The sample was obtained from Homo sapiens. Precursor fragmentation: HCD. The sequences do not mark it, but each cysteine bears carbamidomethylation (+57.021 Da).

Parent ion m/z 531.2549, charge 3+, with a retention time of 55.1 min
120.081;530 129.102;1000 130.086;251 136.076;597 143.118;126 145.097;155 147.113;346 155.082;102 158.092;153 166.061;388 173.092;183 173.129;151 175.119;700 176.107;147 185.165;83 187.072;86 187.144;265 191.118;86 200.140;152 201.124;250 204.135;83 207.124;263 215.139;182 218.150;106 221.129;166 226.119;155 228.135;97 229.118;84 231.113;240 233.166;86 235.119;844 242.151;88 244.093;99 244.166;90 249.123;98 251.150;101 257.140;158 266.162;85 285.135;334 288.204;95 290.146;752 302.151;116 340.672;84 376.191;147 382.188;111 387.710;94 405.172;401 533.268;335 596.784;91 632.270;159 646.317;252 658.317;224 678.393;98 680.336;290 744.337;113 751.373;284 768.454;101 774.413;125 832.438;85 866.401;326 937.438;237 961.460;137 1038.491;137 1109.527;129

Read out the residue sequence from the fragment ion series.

The precursor sits at m/z 531.2549 with charge 3+, so the neutral mass is 1590.743 Da.

We read the y series from the C-terminus, starting from water plus a proton (19.018):
y1 175.119: +156.101 = R
y2 290.146: +115.027 = D
y3 405.172: +115.026 = D
y4 533.268: +128.096 = K
y5 680.336: +147.068 = F
y6 751.373: +71.037 = A
y7 866.401: +115.028 = D
y8 937.438: +71.037 = A
y9 1038.491: +101.053 = T
y10 1109.527: +71.036 = A
From: last y ion; to: whole peptide (MH+); difference: 482.22 = residues left unassigned

Reading from the N-terminal end, the b series starts at a proton (1.007):
b2 235.119: +234.112 = a mass that would fit A + Y, or F + S, or H + P
b3 382.188: +147.069 = F

The complement of y 1109.527 lies 101.04 from b 382.188: T

So far the sequence reads [gap 234.112]FTATADAFKDDR, with masses in place of the unread parts.

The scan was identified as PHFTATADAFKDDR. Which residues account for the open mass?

234.112 Da is PH, whose residues add up to 234.112.
Its calculated mass is 1590.743 Da, and the precursor gives 1590.743.

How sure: 99%
Explained peaks: y1 (175.119) | y2 (290.146) | y3 (405.172) | y4 (533.268) | y5 (680.336) | y5²⁺ (340.672) | y6 (751.373) | y6²⁺ (376.191) | y7 (866.401) | y8 (937.438) | y9 (1038.491) | y10 (1109.527) | b2 (235.119) | b3 (382.188) | y1-NH3 (158.092) | y11-H2O²⁺ (596.784) | a2 (207.124) | internal TA-CO (145.097) | internal TA-H2O (155.082) | internal TA (173.092) | internal AD (187.072) | internal FT-CO (221.129) | internal FT-H2O (231.113) | internal FT (249.123) | internal HF-CO (257.140) | internal HF (285.135) | imm. F (120.081)